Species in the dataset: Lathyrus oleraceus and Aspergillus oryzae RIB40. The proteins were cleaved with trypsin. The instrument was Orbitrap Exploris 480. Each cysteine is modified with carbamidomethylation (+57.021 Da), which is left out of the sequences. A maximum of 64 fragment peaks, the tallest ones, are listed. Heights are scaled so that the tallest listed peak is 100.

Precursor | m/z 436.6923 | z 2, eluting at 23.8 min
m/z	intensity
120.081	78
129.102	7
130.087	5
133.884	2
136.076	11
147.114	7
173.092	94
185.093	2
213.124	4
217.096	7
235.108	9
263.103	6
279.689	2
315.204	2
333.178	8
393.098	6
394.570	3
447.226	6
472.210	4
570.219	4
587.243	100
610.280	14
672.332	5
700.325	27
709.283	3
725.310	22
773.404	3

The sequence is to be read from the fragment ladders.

The 2+ precursor ion, m/z 436.6923, has neutral mass 871.370 Da.

y series, read from the C-terminus, beginning at water plus a proton (19.018):
y1 147.114: +128.096 = K
y ion 333.178: +186.064 = a gap that may be W, or A + D, or E + G (this step gives no order)
y ion 447.226: +114.048 = N
y ion 610.280: +163.054 = Y
y ion 725.310: +115.030 = D
Mass difference, last y ion to MH+: 147.07 = F

The steps fix FDYN[gap 186.064]K, where a mass stands for residues that they leave open.

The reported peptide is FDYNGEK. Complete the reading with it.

GE accounts for the 186.064 gap (calc. 186.064).
The whole peptide comes to 871.371 Da, against 871.370 measured.

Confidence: 99%
What each peak is:
  147.114 y1
  333.178 y3
  447.226 y4
  610.280 y5
  725.310 y6
  263.103 b2
  129.102 y1-H2O
  130.087 y1-NH3
  235.108 a2
  120.081 imm F
  136.076 imm Y